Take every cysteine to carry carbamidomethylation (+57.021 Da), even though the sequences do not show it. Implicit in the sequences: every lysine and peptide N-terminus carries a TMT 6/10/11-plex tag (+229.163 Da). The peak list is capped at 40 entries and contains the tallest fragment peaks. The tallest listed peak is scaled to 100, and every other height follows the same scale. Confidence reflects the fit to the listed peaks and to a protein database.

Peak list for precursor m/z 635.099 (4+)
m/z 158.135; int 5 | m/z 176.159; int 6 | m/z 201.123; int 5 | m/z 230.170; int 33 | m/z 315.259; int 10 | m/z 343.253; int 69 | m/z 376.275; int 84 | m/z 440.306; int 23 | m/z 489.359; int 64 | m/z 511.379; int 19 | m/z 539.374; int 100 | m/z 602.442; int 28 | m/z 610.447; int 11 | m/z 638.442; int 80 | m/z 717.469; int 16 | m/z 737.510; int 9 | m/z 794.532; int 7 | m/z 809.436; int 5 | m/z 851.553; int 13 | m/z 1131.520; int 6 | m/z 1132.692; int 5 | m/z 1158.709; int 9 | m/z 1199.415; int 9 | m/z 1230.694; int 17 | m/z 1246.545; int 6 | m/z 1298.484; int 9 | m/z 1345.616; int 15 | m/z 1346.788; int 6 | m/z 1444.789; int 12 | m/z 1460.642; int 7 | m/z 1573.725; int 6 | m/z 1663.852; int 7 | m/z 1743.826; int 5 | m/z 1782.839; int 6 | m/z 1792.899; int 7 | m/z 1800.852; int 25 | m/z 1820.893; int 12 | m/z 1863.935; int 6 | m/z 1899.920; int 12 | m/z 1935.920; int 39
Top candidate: LPVVVGGLLDVDCSEDIIK with a potassium ion in place of a proton (+37.956 Da); the site is not settled 0.90
Precursor neutral mass: 2536.367 Da
Assignments: y1 (376.275) | y2 (489.359) | y3 (602.442) | y4 (717.469) | y10 (1460.642) | y11 (1573.725) | y13 (1743.826) | y14 (1800.852) | y15 (1899.920) | b1 (343.253) | b2 (440.306) | b3 (539.374) | b4 (638.442) | b5 (737.510) | b6 (794.532) | b7 (851.553) | b10 (1230.694) | b12 (1444.789) | b15 (1820.893) | b16 (1935.920) | y14-H2O (1782.839) | a1 (315.259) | a3 (511.379) | a4 (610.447) | a15 (1792.899) | whole tag (230.170)

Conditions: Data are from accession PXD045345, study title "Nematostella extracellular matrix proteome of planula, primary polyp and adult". Origin (species): Nematostella vectensis. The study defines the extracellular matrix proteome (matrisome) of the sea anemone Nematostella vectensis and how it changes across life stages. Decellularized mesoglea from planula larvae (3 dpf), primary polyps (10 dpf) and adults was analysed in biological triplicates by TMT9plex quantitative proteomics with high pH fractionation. The sample: material: decellularized mesoglea (extracellular matrix). The sample was digested using trypsin. Instrument: Q Exactive.